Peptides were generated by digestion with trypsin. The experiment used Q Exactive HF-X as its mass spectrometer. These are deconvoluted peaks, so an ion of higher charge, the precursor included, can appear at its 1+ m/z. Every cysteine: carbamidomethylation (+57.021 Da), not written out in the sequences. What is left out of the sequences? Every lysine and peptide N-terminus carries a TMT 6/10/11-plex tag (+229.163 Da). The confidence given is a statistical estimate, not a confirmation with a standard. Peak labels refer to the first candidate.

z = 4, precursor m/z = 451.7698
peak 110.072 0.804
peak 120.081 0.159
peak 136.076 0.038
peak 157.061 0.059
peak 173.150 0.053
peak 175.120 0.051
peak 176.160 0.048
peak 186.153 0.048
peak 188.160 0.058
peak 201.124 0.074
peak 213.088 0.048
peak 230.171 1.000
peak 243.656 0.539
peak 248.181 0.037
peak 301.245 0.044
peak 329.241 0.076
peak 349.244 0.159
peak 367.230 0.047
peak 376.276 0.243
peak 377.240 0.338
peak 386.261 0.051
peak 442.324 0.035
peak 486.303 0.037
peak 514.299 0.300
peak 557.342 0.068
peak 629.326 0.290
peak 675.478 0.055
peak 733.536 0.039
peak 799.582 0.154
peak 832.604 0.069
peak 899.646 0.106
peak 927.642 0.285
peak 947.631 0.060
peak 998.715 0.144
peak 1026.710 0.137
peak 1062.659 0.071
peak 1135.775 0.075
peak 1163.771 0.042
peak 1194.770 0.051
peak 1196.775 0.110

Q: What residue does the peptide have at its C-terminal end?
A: Lysine, K.

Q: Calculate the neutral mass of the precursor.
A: 1803.050 Da, where the mass equals 4 times (m/z − 1.00728).

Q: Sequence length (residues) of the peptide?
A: Peptide length = 9 residues.

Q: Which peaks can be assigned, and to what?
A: immonium H (110.07), immonium F (120.08), intact tag (230.17), a1 (349.24), y1 (376.28), b1 (377.24), a2 (486.30), b2 (514.30), b3 (629.33), y2 (733.54), y3 (832.60), y4 (947.63), y5 (1062.66)

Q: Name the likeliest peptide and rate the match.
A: FHDIDDVKK, probability 99%